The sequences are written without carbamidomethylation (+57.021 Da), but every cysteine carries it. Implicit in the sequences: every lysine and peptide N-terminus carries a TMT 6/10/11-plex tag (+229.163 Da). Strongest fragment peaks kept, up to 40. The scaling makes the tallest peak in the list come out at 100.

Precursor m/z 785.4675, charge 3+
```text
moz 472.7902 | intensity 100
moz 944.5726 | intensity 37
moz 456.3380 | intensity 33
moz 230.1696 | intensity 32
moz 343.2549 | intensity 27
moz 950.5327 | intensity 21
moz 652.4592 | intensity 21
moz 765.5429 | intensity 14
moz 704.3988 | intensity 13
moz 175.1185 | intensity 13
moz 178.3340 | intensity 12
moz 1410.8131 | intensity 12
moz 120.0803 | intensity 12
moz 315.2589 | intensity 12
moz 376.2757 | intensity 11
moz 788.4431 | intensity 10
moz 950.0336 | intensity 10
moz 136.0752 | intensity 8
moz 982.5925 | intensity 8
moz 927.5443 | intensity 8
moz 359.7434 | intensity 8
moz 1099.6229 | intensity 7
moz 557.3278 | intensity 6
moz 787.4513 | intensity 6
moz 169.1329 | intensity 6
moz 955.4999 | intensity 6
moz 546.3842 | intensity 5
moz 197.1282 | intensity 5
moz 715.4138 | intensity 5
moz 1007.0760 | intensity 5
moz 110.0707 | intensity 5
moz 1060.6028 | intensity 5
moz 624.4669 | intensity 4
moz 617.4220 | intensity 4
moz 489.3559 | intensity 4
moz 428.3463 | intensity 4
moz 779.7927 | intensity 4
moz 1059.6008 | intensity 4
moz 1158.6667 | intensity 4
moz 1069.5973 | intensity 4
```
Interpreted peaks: 175.1185 (y1 +R), 359.7434 (y4++ +KSV), 944.5726 (y6 +PE), 472.7902 (y6++), 1059.6008 (y7 +D), 1158.6667 (y8 +V), 715.4138 (y11++ +GLT), 950.0336 (y15++), 343.2549 (b1 +I), 456.3380 (b2 +L), 652.4592 (b4 +PV), 765.5429 (b5 +L), 982.5925 (b7 +CG), 1410.8131 (b11), 927.5443 (y6-NH3), 315.2589 (a1), 428.3463 (a2), 624.4669 (a4), 779.7927 (p-NH3+++), 169.1329 (int PV-CO), 197.1282 (int PV), 230.1696 (tag ion), 950.5327 (y15++ iso1), 1060.6028 (y7 iso1)
Proposed peptide: ILPVLCGLTVDPEKSVR
Probability correct: 99%
Mods: only the fixed ones; Calculated mass: 2353.3809 Da; Error: -0.1 ppm; Intensity explained: 77%; From protein: N-terminal kinase-like protein (SCYL1, Q96KG9); Organism: Homo sapiens; Precursor neutral mass: 2353.381 Da; Order taken from the database: P3-V4, L8-T9, P12-E13, K14-V16

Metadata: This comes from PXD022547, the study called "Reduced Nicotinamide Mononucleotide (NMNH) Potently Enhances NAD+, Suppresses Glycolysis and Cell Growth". Source organism: Homo sapiens. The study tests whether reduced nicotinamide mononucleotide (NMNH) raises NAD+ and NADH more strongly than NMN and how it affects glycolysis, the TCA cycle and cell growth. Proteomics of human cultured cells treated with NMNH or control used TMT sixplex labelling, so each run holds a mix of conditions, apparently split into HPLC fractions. The sample: material: cultured cells. Digestion of the proteins employed trypsin. Spectra from Orbitrap Fusion Lumos, fragmentation method HCD.